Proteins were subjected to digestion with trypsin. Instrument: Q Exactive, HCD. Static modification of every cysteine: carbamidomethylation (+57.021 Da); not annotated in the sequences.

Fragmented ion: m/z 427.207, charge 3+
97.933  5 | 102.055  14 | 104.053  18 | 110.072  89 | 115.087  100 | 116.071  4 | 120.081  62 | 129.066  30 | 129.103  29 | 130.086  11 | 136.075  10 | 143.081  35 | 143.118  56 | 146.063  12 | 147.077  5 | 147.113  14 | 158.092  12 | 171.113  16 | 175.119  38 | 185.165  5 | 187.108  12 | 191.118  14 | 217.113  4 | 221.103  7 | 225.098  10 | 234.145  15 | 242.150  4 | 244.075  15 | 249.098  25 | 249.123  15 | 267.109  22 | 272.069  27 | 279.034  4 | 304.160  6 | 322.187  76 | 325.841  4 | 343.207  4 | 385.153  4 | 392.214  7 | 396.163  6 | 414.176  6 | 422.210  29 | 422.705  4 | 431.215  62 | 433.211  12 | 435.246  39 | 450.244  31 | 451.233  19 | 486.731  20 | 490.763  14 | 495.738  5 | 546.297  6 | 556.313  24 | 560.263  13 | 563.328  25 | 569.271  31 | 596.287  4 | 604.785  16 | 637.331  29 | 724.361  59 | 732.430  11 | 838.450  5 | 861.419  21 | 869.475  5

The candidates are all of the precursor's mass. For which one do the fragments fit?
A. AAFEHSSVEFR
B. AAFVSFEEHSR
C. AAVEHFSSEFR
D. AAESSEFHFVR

A (AAFEHSSVEFR). Count of matched b and y ions: 11 for A, 5 for B, 7 for C and 4 for D.

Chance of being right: 99%
Assigned peaks:
imm E: 102.055
imm H: 110.072
a2: 115.087
imm F: 120.081
b2: 143.081
y1-NH3: 158.092
y1: 175.119
int(SV): 187.108
y3-H2O++: 217.113
int(HS): 225.098
int(EH-H2O): 249.098
int(EH): 267.109
y2: 322.187
int(FEH): 414.176
y7-H2O++: 422.210
y7-NH3++: 422.705
y7++: 431.215
y3: 451.233
y8-H2O++: 486.731
y8++: 495.738
y9-H2O++: 560.263
y9++: 569.271
y10++: 604.785
y5: 637.331
y6: 724.361
y7: 861.419